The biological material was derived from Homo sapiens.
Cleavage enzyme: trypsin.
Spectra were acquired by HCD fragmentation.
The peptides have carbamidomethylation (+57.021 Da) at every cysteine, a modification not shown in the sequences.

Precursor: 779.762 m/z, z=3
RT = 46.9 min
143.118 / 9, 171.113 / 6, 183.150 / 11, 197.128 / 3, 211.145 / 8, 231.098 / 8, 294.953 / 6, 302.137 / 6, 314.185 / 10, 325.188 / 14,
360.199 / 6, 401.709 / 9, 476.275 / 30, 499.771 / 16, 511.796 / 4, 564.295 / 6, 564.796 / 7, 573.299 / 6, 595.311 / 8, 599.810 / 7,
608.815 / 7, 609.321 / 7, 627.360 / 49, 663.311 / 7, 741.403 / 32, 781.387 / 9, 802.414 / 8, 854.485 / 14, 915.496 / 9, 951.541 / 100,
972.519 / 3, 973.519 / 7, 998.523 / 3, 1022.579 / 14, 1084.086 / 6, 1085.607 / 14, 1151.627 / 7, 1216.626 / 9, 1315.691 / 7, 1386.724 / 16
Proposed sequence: VAPDEHPILLTEAPLNPKINR (good)
Mods: none; Calculated mass: 2336.2852 Da; From protein: Beta-actin-like protein 2 (ACTBL2, Q562R1); Location: 97-117; Taxon: Homo sapiens; Precursor neutral mass: 2336.264 Da
Identified fragments:
1386.724  b13
1085.607  b10
143.118  a2
1315.691  b12
171.113  b2
1084.086  y19^2+
972.519  b9